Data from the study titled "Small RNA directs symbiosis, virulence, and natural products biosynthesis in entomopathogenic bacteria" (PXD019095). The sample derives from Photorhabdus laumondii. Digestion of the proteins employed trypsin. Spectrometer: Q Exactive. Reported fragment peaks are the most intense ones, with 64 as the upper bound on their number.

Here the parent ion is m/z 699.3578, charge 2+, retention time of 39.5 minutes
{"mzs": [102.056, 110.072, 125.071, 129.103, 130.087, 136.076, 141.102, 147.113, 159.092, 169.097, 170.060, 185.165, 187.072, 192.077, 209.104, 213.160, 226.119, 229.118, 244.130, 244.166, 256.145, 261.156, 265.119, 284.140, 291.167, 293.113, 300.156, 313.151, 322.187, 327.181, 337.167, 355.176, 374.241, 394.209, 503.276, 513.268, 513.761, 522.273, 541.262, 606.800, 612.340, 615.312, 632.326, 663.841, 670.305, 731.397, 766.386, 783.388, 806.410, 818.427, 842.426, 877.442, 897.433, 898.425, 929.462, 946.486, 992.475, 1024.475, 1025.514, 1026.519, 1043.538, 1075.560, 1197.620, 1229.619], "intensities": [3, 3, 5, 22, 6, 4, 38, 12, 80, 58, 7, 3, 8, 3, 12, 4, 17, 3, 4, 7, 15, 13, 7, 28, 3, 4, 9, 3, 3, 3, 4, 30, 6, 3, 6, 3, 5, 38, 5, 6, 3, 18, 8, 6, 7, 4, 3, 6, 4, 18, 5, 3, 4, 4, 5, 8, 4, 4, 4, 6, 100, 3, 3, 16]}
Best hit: APWPQSVEELNK (almost certain, 99%)
Molecular formula: C63H96N16O20
Precursor mass error: +1.7 ppm
Matched intensity: 82%
Protein match: Carboxy terminal-processing peptidase (GPY51_20545, A0A6L9JP89)
Taxon: Photorhabdus laumondii
Residues whose order the peaks leave open: none
Ions assigned:
m/z 102.06: imm(E)
m/z 129.10: y1-H2O
m/z 130.09: y1-NH3
m/z 141.10: a2
m/z 147.11: y1
m/z 159.09: imm(W)
m/z 169.10: b2
m/z 226.12: int(PQ)
m/z 229.12: int(VE)
m/z 244.13: y2-NH3
m/z 256.15: int(PW-CO)
m/z 261.16: y2
m/z 284.14: int(PW)
m/z 313.15: int(PQS)
m/z 327.18: a3
m/z 337.17: b3-H2O
m/z 355.18: b3
m/z 374.24: y3
m/z 513.27: y9-H2O++
m/z 513.76: y9-NH3++
m/z 522.27: y9++
m/z 541.26: int(PQSVE)
m/z 606.80: y10-NH3++
m/z 615.31: y10++
m/z 632.33: y5
m/z 663.84: y11++
m/z 670.31: int(PQSVEE)
m/z 731.40: y6
m/z 766.39: b7
m/z 818.43: y7
m/z 929.46: y8-NH3
m/z 946.49: y8
m/z 1024.48: b9
m/z 1026.52: y9-NH3
m/z 1043.54: y9
m/z 1229.62: y10